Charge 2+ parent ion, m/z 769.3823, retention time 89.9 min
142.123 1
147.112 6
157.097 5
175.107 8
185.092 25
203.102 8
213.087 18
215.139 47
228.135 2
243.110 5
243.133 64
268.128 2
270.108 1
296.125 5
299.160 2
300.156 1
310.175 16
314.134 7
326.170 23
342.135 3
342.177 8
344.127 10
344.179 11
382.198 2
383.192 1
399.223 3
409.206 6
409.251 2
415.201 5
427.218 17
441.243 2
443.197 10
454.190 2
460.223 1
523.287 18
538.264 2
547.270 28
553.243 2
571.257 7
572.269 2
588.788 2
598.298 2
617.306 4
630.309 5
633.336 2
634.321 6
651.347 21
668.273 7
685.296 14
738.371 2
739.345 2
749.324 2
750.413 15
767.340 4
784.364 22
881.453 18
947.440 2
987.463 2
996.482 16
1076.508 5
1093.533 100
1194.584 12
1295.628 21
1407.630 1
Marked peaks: 1093.533 -> y9; 243.133 -> b2; 215.139 -> a2; 547.270 -> y9 2+; 185.092 -> internal PD-CO; 326.170 -> b3-H2O; 1295.628 -> y11; 651.347 -> y5; 523.287 -> y4; 213.087 -> internal PD; 881.453 -> y7; 427.218 -> b4-H2O; 996.482 -> y8; 310.175 -> y2; 750.413 -> y6; 685.296 -> internal PDMVQN; 1194.584 -> y10; 344.179 -> b3; 443.197 -> internal PDMV; 344.127 -> internal PDM; 175.107 -> internal TT-CO; 342.177 -> internal VQN; 203.102 -> internal TT; 571.257 -> internal PDMVQ; 314.134 -> internal TPD; 147.112 -> y1; 634.321 -> y5-NH3; 1076.508 -> y9-NH3; 243.110 -> internal QN; 296.125 -> internal TPD-H2O; 441.243 -> internal VQNV; 538.264 -> y9-H2O 2+; 588.788 -> y10-H2O 2+; 228.135 -> internal VQ; 300.156 -> internal TTP
Shortlist:
* IETTPDMVQNVYK [almost certain]
Mods: none | Explained intensity: 86% | Bond coverage: 10 of 12 | Species: Bdellovibrio bacteriovorus | Neutral mass: 1536.750 Da

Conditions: Protein digestion was performed with trypsin. Ions fragmented via HCD.